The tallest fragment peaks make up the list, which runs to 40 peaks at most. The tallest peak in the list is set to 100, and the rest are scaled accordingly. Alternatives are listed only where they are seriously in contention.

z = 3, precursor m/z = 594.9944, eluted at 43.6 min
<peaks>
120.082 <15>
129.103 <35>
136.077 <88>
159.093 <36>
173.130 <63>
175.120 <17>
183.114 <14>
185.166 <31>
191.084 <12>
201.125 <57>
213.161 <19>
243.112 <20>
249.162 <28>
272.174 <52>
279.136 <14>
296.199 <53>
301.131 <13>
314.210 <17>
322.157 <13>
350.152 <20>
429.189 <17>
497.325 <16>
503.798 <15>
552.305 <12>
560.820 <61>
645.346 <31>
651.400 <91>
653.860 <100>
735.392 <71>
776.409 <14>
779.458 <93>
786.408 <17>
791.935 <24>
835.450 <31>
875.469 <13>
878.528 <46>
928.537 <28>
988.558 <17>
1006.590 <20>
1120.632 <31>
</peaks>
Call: LSLYWNQVQGPPKPR
Confidence: near certain
PTMs: none
Elemental formula: C83H127N23O21
Monoisotopic mass: 1781.9577 Da
Precursor mass error: +2.1 ppm
Observed mass: 1781.961 Da
Residues the ladder does not order: G10-P11, P12-K13
Peak assignments: immonium Y (136.077) | immonium W (159.093) | a2 (173.130) | y1 (175.120) | b2-H2O (183.114) | b2 (201.125) | NQ internal (243.112) | y2 (272.174) | b3-H2O (296.199) | WN internal (301.131) | b3 (314.210) | YW-CO internal (322.157) | YW internal (350.152) | WNQ internal (429.189) | y4 (497.325) | y9++ (503.798) | y10-NH3++ (552.305) | y10++ (560.820) | b5-H2O (645.346) | y6 (651.400) | y11++ (653.860) | y12++ (735.392) | y7 (779.458) | y13++ (791.935) | y14++ (835.450) | y8 (878.528) | y9 (1006.590) | y10 (1120.632)

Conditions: The sample material stems from Homo sapiens. Fragmentation type: HCD.